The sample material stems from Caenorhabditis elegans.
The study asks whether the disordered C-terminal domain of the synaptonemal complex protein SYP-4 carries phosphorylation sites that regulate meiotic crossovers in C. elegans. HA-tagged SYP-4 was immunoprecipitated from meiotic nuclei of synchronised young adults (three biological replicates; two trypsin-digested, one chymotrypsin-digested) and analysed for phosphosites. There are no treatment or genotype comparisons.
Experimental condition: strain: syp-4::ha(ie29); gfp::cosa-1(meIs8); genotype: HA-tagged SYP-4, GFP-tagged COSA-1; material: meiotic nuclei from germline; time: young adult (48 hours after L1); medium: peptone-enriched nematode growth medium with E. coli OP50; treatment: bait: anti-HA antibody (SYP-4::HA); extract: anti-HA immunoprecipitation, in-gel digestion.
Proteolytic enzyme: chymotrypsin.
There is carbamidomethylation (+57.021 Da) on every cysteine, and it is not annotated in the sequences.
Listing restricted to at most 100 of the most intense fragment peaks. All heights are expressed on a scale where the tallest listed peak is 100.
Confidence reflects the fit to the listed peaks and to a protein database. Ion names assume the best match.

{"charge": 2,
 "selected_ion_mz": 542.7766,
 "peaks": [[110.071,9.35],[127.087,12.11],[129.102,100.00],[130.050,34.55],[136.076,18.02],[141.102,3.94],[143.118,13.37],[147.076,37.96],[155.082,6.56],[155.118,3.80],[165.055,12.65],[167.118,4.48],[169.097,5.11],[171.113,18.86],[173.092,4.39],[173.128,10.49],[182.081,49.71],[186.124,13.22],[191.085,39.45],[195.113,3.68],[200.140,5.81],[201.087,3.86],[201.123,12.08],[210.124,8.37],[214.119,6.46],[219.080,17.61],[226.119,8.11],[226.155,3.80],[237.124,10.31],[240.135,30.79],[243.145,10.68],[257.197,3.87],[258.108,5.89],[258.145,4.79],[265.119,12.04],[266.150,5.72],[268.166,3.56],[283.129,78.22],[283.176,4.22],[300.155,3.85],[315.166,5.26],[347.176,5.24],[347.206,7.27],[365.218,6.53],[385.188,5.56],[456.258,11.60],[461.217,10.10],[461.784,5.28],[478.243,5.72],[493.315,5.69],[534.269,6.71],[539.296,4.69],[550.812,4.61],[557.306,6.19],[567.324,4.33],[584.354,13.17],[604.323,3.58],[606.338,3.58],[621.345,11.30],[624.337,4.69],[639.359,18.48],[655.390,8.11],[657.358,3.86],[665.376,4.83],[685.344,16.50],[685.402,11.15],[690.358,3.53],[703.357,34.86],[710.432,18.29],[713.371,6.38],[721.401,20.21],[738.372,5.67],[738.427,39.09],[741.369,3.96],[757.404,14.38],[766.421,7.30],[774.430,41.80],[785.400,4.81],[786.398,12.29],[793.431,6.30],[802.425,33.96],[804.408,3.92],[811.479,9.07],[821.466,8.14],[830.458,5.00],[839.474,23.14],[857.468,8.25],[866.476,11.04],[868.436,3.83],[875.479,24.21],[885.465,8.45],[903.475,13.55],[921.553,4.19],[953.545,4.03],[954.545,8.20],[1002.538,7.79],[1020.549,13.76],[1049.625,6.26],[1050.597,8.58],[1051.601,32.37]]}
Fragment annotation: 182.08 y1 +Y, 283.13 y2 +T, 624.34 y5 +KNV, 738.37 y6 +N, 866.48 y7 +K, 219.08 b2 +M(ox)A, 347.18 b3 +K, 461.22 b4 +N, 703.36 b6 +KN, 802.43 b7 +V, 903.48 b8 +T, 265.12 y2-H2O, 155.08 b2-CH4SO, 283.18 b3-CH4SO, 639.36 b6-CH4SO, 685.34 b6-H2O, 738.43 b7-CH4SO, 785.40 b7-NH3, 839.47 b8-CH4SO, 885.47 b8-H2O, 191.09 a2, 774.43 a7, 875.48 a8, 534.27 p-NH3(2+), 315.17 NVT internal, 456.26 NKNV internal, 136.08 Imm-Y
Potential peptides:
1. M(ox)AKNKNVTY (almost certain, 99%)
Mods: oxidation on M1; Molecular formula: C46H77N13O15S; Theoretical neutral mass: 1083.5383 Da; Precursor mass error: +0.3 ppm; Intensity explained: 42%; Bond coverage: 6 of 8; Species: Caenorhabditis elegans; Specificity: one end was not made by the enzyme; Order not fixed by the main ion series: M1-A2, K5-N6